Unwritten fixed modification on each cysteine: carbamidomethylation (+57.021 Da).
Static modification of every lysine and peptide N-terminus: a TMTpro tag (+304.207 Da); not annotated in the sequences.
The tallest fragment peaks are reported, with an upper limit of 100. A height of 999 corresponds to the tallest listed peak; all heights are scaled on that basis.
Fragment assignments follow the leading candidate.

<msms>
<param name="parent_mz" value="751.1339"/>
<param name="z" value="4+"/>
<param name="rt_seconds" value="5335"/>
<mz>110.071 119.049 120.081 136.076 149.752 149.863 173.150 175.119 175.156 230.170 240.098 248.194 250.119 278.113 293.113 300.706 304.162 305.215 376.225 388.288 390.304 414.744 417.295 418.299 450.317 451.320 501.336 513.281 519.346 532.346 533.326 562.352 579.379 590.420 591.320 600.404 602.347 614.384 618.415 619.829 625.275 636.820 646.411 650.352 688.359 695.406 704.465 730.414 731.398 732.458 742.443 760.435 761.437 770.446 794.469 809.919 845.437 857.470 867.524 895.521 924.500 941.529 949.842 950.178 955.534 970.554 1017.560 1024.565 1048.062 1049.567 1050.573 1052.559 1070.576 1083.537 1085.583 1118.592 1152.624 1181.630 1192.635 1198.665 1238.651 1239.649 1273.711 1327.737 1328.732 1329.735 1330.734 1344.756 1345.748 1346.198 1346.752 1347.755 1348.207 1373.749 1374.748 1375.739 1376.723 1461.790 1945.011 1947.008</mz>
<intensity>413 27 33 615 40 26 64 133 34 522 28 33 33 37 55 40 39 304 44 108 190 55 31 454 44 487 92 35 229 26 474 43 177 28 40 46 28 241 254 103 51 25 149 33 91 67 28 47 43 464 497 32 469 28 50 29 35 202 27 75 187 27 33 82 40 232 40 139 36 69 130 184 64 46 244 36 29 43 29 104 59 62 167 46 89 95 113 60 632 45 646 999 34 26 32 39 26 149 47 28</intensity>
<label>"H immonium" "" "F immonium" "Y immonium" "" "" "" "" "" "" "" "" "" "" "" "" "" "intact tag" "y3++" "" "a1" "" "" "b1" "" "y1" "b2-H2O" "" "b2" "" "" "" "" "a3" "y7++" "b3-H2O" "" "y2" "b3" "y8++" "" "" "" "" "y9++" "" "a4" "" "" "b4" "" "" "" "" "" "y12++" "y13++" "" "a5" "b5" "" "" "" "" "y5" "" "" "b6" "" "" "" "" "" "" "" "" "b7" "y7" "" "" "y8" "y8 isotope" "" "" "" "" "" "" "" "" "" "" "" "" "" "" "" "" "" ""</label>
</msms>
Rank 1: LTVNYEQCASGVHGPEGFHYK
Estimated confidence: secure, 99%
PTMs: only the fixed ones | Elemental formula: C122[13C]14H203N31[15N]4O39S | Theoretical neutral mass: 3000.5049 Da | Precursor mass error: +0.5 ppm | Matched intensity: 35% | Order taken from the database: S10-V12, P15-E16, G17-F18
Likely also present: IDIDYQK, 2+, precursor 751.94. Ions: b2 533.326, y2 579.379, b3 646.411, y3 742.443, b4 761.437, y4 857.470, b5 924.500, y5 970.554, b6 1052.559, y6 1085.583

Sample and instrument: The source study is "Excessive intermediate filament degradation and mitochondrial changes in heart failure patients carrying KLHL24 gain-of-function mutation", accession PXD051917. In terms of species, the sample is from Homo sapiens. The proteins were cleaved with trypsin. The instrument was Orbitrap Exploris 480, and the fragmentation method was HCD.